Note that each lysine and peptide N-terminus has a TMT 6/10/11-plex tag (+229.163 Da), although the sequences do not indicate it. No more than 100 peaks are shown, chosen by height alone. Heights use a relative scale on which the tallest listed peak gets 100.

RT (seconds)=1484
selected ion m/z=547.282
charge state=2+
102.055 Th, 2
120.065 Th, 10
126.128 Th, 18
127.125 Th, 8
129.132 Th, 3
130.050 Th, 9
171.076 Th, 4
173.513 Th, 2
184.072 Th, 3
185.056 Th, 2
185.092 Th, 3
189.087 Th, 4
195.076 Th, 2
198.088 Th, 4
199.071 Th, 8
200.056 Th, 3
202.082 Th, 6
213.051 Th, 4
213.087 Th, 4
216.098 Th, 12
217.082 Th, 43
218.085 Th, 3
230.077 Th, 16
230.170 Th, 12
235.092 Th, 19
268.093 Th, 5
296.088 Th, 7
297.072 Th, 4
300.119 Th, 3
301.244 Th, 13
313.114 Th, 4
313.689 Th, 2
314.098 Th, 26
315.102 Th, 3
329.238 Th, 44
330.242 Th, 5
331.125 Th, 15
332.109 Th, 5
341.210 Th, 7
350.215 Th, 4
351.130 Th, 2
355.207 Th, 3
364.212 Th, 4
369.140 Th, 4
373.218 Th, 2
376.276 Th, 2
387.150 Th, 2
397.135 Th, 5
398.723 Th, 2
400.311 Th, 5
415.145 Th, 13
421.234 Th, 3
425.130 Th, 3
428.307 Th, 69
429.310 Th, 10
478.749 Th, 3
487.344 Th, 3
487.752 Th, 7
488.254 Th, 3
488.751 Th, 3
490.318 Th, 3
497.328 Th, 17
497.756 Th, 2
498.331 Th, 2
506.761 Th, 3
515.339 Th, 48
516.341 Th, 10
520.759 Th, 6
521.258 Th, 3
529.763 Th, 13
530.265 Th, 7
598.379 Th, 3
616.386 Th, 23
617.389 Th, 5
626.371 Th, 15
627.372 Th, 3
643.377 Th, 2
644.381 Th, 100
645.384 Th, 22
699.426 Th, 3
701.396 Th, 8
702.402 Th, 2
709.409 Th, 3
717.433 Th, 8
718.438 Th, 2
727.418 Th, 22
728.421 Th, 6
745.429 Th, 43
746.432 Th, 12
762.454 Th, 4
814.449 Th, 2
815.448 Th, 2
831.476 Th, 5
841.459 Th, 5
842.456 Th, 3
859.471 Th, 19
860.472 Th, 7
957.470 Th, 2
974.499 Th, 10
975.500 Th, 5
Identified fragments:
  120.065 y1
  235.092 y2
  329.238 b1
  428.307 b2
  515.339 b3
  644.381 b4
  745.429 b5
  859.471 b6
  974.499 b7
  102.055 y1-18
  217.082 y2-18
  331.125 y3-18
  332.109 y3-17
  497.328 b3-18
  626.371 b4-18
  727.418 b5-18
  841.459 b6-18
  957.470 b7-17
  301.244 a1
  400.311 a2
  487.344 a3
  616.386 a4
  717.433 a5
  831.476 a6
  198.088 internal TN-18
  202.082 internal ND-28
  216.098 internal TN
  230.077 internal ND
  230.170 cleaved tag
  126.128 tag reporter
  127.125 tag reporter
  129.132 tag reporter
  218.085 y2-18 M+1
  330.242 b1 M+1
  429.310 b2 M+1
  498.331 b3-18 M+1
  516.341 b3 M+1
  617.389 a4 M+1
  627.372 b4-18 M+1
  645.384 b4 M+1
  718.438 a5 M+1
  728.421 b5-18 M+1
  746.432 b5 M+1
  842.456 b6-18 M+1
  860.472 b6 M+1
  975.500 b7 M+1
Match: VVSETNDT [very high, 99%]
Theoretical neutral mass: 1092.5502 Da
Matched intensity: 75%
Cleavages seen: 7 of 7
Species: Homo sapiens
Neutral mass: 1092.549 Da
Peptide ends: one end was not made by the enzyme
Order taken from the database: none

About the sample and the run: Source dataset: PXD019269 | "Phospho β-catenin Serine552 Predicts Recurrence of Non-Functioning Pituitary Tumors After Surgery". The sample analysed here came from Homo sapiens. Digest: trypsin. Recorded with HCD fragmentation (instrument: LTQ Orbitrap).